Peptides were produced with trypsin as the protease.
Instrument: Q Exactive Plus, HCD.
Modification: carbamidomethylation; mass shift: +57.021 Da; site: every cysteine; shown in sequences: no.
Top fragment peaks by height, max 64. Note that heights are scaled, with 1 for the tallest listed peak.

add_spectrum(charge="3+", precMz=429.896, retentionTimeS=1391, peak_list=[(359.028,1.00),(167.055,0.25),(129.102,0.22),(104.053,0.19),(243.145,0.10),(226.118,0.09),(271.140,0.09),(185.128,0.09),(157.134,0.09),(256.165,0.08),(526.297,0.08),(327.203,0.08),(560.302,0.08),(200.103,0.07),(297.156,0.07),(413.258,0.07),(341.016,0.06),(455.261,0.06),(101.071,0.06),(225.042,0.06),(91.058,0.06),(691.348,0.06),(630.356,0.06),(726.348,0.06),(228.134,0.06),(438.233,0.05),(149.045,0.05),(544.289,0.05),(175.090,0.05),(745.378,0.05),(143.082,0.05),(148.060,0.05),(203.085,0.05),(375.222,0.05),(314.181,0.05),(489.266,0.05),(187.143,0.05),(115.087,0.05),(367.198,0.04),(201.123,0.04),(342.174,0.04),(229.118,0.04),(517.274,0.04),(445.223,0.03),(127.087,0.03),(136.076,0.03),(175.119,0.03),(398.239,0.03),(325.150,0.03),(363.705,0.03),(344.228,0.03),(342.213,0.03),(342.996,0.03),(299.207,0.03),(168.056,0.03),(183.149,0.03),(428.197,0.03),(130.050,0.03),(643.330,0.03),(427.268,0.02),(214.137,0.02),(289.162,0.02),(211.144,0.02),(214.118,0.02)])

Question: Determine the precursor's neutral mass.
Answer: Neutral mass = 3 × (m/z − 1.00728) = 1286.666 Da.

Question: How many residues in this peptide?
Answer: 13 residues in total.

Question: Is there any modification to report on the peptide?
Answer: Modifications to report: none.

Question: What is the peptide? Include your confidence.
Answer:
1. LAAAQAAMANKVE - 0.99

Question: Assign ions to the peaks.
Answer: imm Q (101.071) | imm M (104.053) | y1-H2O (130.050) | y1 (148.060) | a2 (157.134) | b2 (185.128) | internal-AAA (214.118) | y2-H2O (229.118) | b3 (256.165) | internal-AAQ (271.140) | a4 (299.207) | internal-ANK (314.181) | b4 (327.203) | internal-AAAQ (342.174) | internal-NKV (342.213) | y3 (375.222) | a5 (427.268) | b5-NH3 (438.233) | internal-MANK (445.223) | b5 (455.261) | y4 (489.266) | b6 (526.297) | y5 (560.302) | y6 (691.348)